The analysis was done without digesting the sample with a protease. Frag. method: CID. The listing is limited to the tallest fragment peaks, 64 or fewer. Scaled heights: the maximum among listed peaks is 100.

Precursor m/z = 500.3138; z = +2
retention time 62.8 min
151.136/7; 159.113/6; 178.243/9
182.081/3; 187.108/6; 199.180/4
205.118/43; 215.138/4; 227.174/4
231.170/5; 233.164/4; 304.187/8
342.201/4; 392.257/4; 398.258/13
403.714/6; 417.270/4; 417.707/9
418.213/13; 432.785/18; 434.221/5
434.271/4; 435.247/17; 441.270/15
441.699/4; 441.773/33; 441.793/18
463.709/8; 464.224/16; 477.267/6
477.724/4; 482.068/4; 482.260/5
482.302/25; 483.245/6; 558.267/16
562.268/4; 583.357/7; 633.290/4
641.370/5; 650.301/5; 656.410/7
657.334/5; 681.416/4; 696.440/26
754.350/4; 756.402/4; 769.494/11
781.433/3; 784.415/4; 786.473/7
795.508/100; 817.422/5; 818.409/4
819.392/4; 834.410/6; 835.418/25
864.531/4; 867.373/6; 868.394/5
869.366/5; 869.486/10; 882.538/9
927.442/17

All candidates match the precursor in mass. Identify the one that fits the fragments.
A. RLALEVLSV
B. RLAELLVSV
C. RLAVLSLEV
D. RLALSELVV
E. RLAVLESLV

Result: B, RLAELLVSV. A count of matched b and y ions gives 7 for A, 9 for B, 2 for C, 2 for D and 3 for E.

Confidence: 0.99
Annotation:
795.508 b7
205.118 y2
441.773 b8^2
696.440 b6
398.258 b7^2
882.538 b8
304.187 y3
583.357 b5
187.108 y2-H2O
417.270 y4
864.531 b8-H2O